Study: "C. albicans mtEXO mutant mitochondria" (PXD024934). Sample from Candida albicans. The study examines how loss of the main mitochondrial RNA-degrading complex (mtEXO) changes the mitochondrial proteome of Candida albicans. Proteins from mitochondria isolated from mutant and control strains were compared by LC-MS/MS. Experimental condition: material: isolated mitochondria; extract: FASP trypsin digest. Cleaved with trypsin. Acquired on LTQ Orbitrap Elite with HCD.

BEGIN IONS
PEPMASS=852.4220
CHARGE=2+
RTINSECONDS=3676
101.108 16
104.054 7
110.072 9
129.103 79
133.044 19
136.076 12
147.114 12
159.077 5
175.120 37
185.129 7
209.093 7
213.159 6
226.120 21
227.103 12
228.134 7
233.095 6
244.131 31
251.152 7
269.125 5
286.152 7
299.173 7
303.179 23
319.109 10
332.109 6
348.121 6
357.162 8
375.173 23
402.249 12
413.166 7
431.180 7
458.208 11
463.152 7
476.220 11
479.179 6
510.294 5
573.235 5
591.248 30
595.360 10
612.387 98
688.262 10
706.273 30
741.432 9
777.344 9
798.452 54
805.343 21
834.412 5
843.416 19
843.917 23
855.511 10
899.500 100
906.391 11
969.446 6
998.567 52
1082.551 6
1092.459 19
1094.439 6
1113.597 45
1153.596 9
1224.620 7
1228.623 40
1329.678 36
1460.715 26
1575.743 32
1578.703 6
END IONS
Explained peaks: y1 +R 175.120 | y2 +Q 303.179 | y3 +V 402.249 | y5 +PL 612.387 | y6 +E 741.432 | y7 +G 798.452 | y8 +T 899.500 | y9 +V 998.567 | y10 +D 1113.597 | y11 +D 1228.623 | y12 +T 1329.678 | y13 +M 1460.715 | y14 +D 1575.743 | b2 +KD 244.131 | b3 +M 375.173 | b4 +T 476.220 | b5 +D 591.248 | b6 +D 706.273 | b7 +V 805.343 | b8 +T 906.391 | b10 +GE 1092.459 | y2-NH3 286.152 | y5-NH3 595.360 | b2-H2O 226.120 | b2-NH3 227.103 | b3-H2O 357.162 | b4-H2O 458.208 | b5-H2O 573.235 | b6-H2O 688.262 | a1 101.108 | p-H2O^2 843.416 | p-NH3^2 843.917 | TG internal 159.077 | LV internal 213.159 | VQ internal 228.134 | MT internal 233.095 | TDD internal 332.109 | TDDV internal 431.180 | DMTD internal 463.152 | Imm-M 104.054
Candidate sequences:
- KDMTDDVTGEPLVQR 99%
Molecular formula: C70H118N20O27S
Error: +5.8 ppm
Explained intensity: 78%
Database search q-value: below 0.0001
From protein: Adenylate kinase (ADK1, Q5A4Q1)
Protein's organism: Candida albicans
Stretches of unproven order: P11-L12